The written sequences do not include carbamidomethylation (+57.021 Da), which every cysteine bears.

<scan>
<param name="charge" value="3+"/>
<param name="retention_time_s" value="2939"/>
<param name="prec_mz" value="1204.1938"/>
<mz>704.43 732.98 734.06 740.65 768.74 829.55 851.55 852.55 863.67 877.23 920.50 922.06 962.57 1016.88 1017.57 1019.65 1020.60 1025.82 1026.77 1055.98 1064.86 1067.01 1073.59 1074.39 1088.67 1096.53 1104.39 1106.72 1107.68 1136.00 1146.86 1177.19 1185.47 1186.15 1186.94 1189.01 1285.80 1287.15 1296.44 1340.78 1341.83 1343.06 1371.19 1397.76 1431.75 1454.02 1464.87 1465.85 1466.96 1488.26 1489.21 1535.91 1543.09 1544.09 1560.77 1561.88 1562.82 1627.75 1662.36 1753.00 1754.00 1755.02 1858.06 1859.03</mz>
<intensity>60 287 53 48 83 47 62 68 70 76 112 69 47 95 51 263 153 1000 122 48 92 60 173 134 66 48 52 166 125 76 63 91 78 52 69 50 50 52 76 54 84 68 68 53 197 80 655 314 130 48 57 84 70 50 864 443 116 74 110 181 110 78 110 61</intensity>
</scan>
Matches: unidentified

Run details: Biological source: Bacillus subtilis subsp. subtilis str. 168. The sample: strain: 168 trp+; material: cells (intracellular proteins); extract: Arg-C digest; method: LTQ Orbitrap Elite, CID. How were the ions fragmented? By CID. Low-resolution MS/MS; allow 0.5 m/z on fragment masses.